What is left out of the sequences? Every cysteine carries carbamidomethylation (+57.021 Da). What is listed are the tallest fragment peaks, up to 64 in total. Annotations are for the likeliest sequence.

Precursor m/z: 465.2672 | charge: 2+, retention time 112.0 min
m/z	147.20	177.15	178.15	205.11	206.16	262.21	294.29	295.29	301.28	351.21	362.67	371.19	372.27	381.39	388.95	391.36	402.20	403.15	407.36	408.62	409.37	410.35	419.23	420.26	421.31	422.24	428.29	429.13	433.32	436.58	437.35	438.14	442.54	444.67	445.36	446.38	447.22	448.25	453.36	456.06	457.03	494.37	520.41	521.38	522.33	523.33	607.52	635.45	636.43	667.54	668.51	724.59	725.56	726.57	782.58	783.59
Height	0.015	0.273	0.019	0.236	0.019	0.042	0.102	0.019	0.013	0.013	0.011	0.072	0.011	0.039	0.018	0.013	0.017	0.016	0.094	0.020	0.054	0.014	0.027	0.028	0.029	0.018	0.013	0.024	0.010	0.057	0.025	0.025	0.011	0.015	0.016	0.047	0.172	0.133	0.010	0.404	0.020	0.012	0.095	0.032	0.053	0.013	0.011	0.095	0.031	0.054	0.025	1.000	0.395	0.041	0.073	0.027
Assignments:
294.29,y2 +FK
407.36,y3 +L
520.41,y4 +I
667.54,y5 +F
724.59,y6 +G
436.58,y7²⁺ +F
205.11,b2 +GF
262.21,b3 +G
409.37,b4 +F
522.33,b5 +I
635.45,b6 +L
782.58,b7 +F
177.15,a2
456.06,p-H2O²⁺
410.35,b4 iso1
521.38,y4 iso1
523.33,b5 iso1
636.43,b6 iso1
668.51,y5 iso1
725.56,y6 iso1
783.59,b7 iso1
Likeliest peptide: GFGFILFK picked at isotope +1 [very likely]
Modifications: none
Monoisotopic mass: 927.5218 Da
Share of listed intensity explained: 76%
Precursor neutral mass: 928.520 Da (M+1 peak)
Order taken from the database: none

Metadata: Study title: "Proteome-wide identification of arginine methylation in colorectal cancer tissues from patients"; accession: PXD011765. The sample was prepared from Homo sapiens. The study maps monomethyl-arginine and asymmetric dimethyl-arginine sites at proteome level in colorectal cancer tissue. Tissue extracts from 10 patients with stage II and III disease were pooled, digested, and methylarginine peptides were enriched with either an MMA or an ADMA motif antibody kit. Each enrichment was analysed by replicate injections. Sample details: material: colon tumour tissue, pooled from 10 patients; clinical group: colorectal cancer stage II and III. Protein digestion was performed with trypsin. How were the spectra acquired? On LTQ Orbitrap Velos, using CID. Fragment m/z values are accurate only to about 0.5.